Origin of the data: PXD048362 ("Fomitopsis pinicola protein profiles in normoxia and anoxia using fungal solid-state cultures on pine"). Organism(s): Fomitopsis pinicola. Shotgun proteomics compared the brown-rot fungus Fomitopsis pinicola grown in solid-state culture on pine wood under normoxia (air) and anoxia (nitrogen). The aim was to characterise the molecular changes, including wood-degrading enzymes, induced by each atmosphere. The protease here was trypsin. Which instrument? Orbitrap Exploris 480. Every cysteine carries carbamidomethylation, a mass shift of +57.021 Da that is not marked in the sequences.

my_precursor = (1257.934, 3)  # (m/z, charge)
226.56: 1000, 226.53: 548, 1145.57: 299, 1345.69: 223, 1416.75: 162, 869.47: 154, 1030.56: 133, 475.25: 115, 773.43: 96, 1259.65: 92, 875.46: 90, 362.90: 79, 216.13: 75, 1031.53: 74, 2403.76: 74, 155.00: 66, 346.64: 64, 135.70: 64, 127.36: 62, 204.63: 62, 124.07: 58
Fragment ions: 475.25 is y4, 869.47 is b8, 1030.56 is y10, 1145.57 is y11, 1345.69 is y13, 1416.75 is y14
Assignment: ISSKQEPVGPDTENVYDSDFFASIDGVTNALDNVK
ID confidence: 60%